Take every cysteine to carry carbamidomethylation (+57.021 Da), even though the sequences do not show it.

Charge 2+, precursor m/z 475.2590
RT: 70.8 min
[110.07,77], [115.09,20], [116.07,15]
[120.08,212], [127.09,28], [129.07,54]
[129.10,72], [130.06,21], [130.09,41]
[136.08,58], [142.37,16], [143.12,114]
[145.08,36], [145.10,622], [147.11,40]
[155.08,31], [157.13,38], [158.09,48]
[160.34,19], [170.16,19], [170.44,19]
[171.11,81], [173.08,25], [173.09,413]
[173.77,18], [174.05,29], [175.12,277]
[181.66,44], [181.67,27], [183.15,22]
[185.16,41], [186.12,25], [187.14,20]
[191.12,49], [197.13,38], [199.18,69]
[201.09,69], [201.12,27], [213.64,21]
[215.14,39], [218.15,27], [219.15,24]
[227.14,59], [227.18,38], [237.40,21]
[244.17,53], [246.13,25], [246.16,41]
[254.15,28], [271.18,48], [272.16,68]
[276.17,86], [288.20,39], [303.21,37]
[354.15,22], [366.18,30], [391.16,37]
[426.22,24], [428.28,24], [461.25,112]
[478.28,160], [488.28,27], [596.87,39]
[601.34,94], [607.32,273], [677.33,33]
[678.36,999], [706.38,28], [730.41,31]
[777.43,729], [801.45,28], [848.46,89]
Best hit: TAVAEW[Trp->Kynurenin]LR (prob. 0.90)
PTMs: oxidation to kynurenine on W6
Chemical formula: C42H68N12O13
Calculated mass: 948.5029 Da
Explained intensity: 68%
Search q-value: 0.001
Protein's organism: Mycobacterium tuberculosis
Order not fixed by the main ion series: none
Ions assigned: {"678.36": "y5", "777.43": "y6", "145.10": "a2", "173.09": "b2", "175.12": "y1", "607.32": "y4", "478.28": "y3", "143.12": "int(AV-CO)", "461.25": "y3-NH3", "848.46": "y7", "171.11": "int(AV)", "201.09": "int(AE)", "272.16": "b3", "244.17": "a3", "271.18": "y2-NH3", "158.09": "y1-NH3", "288.20": "y2", "391.16": "int(AEW[Trp->Kynurenin])", "155.08": "b2-H2O", "254.15": "b3-H2O"}

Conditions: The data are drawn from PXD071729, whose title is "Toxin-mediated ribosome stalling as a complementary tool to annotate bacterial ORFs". This one is from Mycobacterium tuberculosis H37Rv. Protein digestion was performed with trypsin. The mass spectrometer was Orbitrap Eclipse.